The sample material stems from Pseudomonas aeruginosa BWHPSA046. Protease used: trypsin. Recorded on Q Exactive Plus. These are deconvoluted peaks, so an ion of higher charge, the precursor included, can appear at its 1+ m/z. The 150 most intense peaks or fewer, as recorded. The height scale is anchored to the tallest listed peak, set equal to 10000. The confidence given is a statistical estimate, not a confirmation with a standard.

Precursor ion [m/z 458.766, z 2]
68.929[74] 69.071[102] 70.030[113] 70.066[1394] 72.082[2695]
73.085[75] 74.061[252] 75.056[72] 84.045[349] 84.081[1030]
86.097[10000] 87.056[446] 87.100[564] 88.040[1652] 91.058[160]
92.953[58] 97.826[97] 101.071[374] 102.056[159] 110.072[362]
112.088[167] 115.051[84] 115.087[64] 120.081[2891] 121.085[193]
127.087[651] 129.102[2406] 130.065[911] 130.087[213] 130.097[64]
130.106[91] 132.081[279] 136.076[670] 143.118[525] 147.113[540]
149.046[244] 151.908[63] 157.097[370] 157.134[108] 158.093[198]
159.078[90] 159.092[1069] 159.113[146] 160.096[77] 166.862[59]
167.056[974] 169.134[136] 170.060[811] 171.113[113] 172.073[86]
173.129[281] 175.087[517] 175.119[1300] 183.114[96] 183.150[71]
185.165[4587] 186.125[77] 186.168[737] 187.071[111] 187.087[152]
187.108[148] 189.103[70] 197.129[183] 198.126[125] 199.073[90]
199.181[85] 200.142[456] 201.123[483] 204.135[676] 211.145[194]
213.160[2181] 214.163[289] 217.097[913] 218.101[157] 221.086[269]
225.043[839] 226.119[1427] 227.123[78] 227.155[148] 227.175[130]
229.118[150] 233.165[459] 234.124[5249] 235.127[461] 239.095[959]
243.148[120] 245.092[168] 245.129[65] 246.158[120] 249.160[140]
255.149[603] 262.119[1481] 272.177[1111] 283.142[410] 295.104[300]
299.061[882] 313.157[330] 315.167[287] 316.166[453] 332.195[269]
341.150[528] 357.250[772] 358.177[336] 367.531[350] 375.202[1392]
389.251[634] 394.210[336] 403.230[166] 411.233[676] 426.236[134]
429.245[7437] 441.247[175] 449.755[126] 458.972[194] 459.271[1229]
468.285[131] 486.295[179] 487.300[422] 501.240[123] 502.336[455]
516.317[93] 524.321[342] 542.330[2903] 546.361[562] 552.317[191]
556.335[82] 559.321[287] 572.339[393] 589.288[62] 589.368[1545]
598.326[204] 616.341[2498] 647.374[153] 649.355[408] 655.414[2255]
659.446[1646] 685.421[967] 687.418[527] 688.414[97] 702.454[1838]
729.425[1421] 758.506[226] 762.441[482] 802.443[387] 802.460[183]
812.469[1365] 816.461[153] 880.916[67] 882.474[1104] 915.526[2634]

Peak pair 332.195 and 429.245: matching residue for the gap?
The residue mass of proline (P) is 97.053, which matches the gap of 97.050.

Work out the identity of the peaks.
147.113 y1, 204.135 y2, 332.195 y3, 429.245 y4, 542.330 y5, 655.414 y6, 262.119 b2, 375.202 b3, 129.102 y1-H2O, 130.087 y1-NH3, 186.125 y2-H2O, 187.108 y2-NH3, 315.167 y3-NH3, 411.233 y4-H2O, 245.092 b2-NH3, 358.177 b3-NH3, 87.056 a1, 234.124 a2, 283.142 internal PQG, 70.066 Imm-P, 84.045 Imm-Q-NH3, 84.081 Imm-K-NH3, 86.097 Imm-L/I, 101.071 Imm-Q, 120.081 Imm-F, 87.100 Imm-L/I isotope, 121.085 Imm-F isotope, 235.127 a2 isotope

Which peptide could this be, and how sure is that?
NFLLPQGK (0.99)

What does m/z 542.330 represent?
m/z 542.330 is identified as y5, representing the last 5 residues (LPQGK), charge 1+.